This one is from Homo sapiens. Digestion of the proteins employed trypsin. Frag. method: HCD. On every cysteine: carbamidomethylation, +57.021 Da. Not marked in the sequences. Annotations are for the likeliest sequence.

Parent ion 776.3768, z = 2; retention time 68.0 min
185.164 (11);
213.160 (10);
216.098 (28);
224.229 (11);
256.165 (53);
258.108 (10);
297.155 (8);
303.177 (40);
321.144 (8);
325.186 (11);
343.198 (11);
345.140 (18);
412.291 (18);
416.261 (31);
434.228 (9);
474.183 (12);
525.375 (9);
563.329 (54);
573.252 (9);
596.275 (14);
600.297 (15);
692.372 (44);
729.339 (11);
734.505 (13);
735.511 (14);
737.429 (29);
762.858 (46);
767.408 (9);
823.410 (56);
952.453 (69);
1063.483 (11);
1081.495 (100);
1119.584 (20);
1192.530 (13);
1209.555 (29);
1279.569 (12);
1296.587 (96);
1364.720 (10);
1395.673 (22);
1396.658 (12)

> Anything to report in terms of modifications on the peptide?
Yes. What should be reported: carbamylation on the N-terminus.

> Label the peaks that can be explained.
303.177: y2 +QR, 416.261: y3 +I, 563.329: y4 +F, 692.372: y5 +E, 823.410: y6 +M, 952.453: y7 +E, 1081.495: y8 +E, 1209.555: y9 +Q, 1296.587: y10 +S, 256.165: b2 +[Carbamyl]-LV, 343.198: b3 +S, 600.297: b5 +QE, 729.339: b6 +E, 1063.483: y8-H2O, 1192.530: y9-NH3, 596.275: y9-H2O(2+), 1279.569: y10-NH3, 325.186: b3-H2O, 216.098: internal SQ, 258.108: internal QE, 345.140: internal SQE, 474.183: internal SQEE

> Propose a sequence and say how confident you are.
[Carbamyl]-LVSQEEMEFIQR, 99%

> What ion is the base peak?
m/z 1081.495: y8, the last 8 residues (EEMEFIQR), charge 1+.